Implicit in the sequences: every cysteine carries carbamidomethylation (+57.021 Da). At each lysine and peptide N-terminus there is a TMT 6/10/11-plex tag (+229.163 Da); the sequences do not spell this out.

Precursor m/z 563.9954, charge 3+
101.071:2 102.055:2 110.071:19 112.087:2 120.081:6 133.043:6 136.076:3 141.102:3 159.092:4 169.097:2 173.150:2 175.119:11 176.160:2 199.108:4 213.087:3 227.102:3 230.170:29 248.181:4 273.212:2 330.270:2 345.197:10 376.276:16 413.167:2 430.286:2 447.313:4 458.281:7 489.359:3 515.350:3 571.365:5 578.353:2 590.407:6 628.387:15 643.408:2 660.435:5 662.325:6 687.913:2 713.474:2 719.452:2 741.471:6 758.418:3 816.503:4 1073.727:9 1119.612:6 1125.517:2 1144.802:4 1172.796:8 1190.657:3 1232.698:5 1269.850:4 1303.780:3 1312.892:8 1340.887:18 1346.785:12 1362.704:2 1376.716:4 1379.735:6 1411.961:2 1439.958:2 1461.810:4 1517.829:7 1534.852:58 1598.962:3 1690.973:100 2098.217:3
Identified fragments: [(175.119, "y1+"), (660.435, "y3+"), (1119.612, "y7+"), (1232.698, "y8+"), (345.197, "b1+"), (458.281, "b2+"), (571.365, "b3+"), (628.387, "b4+"), (741.471, "b5+"), (515.350, "y2-NH3+"), (643.408, "y3-NH3+"), (430.286, "a2+"), (713.474, "a5+"), (101.071, "immonium Q"), (102.055, "immonium E"), (112.087, "immonium R-NH3"), (133.043, "immonium C(cam)"), (230.170, "intact tag")]
Top hit: DLLGLCEQKR 99%
Mods: only the fixed ones
Formula: C67[13C]8H130N18[15N]2O21S
Calculated monoisotopic mass: 1688.9649 Da
Explained intensity: 25%
Bonds covered: 7 of 9
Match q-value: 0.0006
Protein's organism: Homo sapiens

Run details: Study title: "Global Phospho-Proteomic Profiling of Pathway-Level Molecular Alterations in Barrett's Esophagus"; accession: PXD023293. Sample species: Homo sapiens. Recorded for this sample: material: esophageal biopsy; multiplexed: Barrett's esophagus, paired adjacent normal and non-Barrett's control biopsies. The digesting enzyme was trypsin. The mass spectrometer used for acquisition was Q Exactive HF-X. These are deconvoluted peaks, so an ion of higher charge, the precursor included, can appear at its 1+ m/z.